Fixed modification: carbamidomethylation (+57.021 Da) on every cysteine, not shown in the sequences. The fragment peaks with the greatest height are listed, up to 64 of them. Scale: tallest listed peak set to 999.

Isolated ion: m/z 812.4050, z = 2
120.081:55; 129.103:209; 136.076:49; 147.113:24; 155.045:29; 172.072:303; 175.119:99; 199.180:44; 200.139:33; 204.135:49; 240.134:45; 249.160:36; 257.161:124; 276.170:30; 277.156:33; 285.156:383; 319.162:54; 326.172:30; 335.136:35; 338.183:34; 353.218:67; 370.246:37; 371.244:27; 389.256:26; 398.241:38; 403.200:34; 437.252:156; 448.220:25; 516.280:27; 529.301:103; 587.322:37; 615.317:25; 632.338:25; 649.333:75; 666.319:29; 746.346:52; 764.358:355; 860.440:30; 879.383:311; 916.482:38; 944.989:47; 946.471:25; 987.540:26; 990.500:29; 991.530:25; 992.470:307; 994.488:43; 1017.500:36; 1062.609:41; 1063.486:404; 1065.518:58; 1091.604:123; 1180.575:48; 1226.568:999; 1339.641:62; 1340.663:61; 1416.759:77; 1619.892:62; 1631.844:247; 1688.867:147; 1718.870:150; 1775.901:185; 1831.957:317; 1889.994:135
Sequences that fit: {"GNLIYAIDS[Formyl]PDVYR": 0.90}
PTMs: formylation on S9
Error: +0.9 ppm
Intensity explained: 51%
Cleavages seen: 10 of 13
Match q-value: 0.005
Organism: Candida albicans
Fragment assignments:
120.081:55 "n/a"; 129.103:209 "n/a"; 136.076:49 "immonium Y"; 147.113:24 "n/a"; 155.045:29 "b2-NH3"; 172.072:303 "b2"; 175.119:99 "y1"; 199.180:44 "n/a"; 200.139:33 "n/a"; 204.135:49 "n/a"; 240.134:45 "n/a"; 249.160:36 "internal IY-CO"; 257.161:124 "a3"; 276.170:30 "n/a"; 277.156:33 "internal IY"; 285.156:383 "b3"; 319.162:54 "n/a"; 326.172:30 "n/a"; 335.136:35 "n/a"; 338.183:34 "y2"; 353.218:67 "n/a"; 370.246:37 "a4"; 371.244:27 "n/a"; 389.256:26 "n/a"; 398.241:38 "b4"; 403.200:34 "n/a"; 437.252:156 "y3"; 448.220:25 "n/a"; 516.280:27 "n/a"; 529.301:103 "n/a"; 587.322:37 "n/a"; 615.317:25 "b6-NH3"; 632.338:25 "b6"; 649.333:75 "y5"; 666.319:29 "n/a"; 746.346:52 "y6-H2O"; 764.358:355 "y6"; 860.440:30 "n/a"; 879.383:311 "y7"; 916.482:38 "n/a"; 944.989:47 "n/a"; 946.471:25 "n/a"; 987.540:26 "n/a"; 990.500:29 "n/a"; 991.530:25 "n/a"; 992.470:307 "y8"; 994.488:43 "n/a"; 1017.500:36 "n/a"; 1062.609:41 "n/a"; 1063.486:404 "n/a"; 1065.518:58 "n/a"; 1091.604:123 "n/a"; 1180.575:48 "n/a"; 1226.568:999 "y10"; 1339.641:62 "y11"; 1340.663:61 "n/a"; 1416.759:77 "n/a"; 1619.892:62 "n/a"; 1631.844:247 "n/a"; 1688.867:147 "n/a"; 1718.870:150 "n/a"; 1775.901:185 "n/a"; 1831.957:317 "n/a"; 1889.994:135 "n/a"

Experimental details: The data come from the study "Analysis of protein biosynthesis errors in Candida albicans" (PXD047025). Organism of origin: Candida albicans. Recorded for this sample: strain: T0; genotype: wild type; material: cells; medium: YPD; time: exponential phase (OD 1.0-1.5). The peptides come from proteins digested with trypsin. Instrument | Q Exactive.